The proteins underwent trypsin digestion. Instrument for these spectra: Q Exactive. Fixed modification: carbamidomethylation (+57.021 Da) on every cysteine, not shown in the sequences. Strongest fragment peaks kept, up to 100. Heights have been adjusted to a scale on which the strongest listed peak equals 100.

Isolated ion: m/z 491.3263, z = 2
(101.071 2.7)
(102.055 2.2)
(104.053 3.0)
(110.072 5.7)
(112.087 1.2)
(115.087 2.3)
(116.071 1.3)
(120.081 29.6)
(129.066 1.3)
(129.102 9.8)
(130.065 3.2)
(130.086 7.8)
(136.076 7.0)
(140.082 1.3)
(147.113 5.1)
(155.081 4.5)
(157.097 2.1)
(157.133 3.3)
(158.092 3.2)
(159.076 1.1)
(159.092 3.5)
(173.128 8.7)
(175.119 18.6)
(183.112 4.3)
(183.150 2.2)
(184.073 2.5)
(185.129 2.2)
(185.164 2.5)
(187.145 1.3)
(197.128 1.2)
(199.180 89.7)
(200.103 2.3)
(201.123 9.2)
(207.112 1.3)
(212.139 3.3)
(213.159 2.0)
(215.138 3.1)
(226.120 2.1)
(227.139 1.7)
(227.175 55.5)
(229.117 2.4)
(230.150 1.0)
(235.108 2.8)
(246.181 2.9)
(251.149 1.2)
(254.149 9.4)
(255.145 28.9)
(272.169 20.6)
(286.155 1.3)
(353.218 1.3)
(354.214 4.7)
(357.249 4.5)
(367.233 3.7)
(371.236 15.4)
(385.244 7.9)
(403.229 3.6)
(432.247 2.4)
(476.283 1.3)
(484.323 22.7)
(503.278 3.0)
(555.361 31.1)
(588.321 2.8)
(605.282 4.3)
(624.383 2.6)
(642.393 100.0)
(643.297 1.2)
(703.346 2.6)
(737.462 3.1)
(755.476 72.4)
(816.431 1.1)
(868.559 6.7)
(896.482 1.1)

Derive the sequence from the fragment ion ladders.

With m/z 491.3263 and charge 2+, the precursor has a neutral mass of 980.638 Da.

y-ion series, C-terminus onward, starting at 19.018 (water plus a proton):
y1 175.119: +156.101 = R
y2 272.169: +97.050 = P
y3 371.236: +99.067 = V
y4 484.323: +113.087 = L/I
y5 555.361: +71.038 = A
y6 642.393: +87.032 = S
y7 755.476: +113.083 = L/I
y8 868.559: +113.083 = L/I
Mass difference, last y ion to MH+: 113.09 = L/I

We match the spectrum to LLISAIVPR, calculated mass 980.638 Da. Telling L from I takes more than these masses.

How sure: confident, 99%
Peak assignments:
mz,ion
175.119,y1 +R
272.169,y2 +P
371.236,y3 +V
484.323,y4 +I
555.361,y5 +A
642.393,y6 +S
755.476,y7 +I
868.559,y8 +L
227.175,b2 +LL
158.092,y1-NH3
255.145,y2-NH3
354.214,y3-NH3
624.383,y6-H2O
737.462,y7-H2O
199.180,a2
157.133,int(AI-CO)
159.076,int(SA)
173.128,int(IS-CO)
183.112,int(IS-H2O)
185.129,int(AI)
185.164,int(IV-CO)
197.128,int(VP)
201.123,int(IS)
213.159,int(IV)
385.244,int(LISA)
112.087,imm R-NH3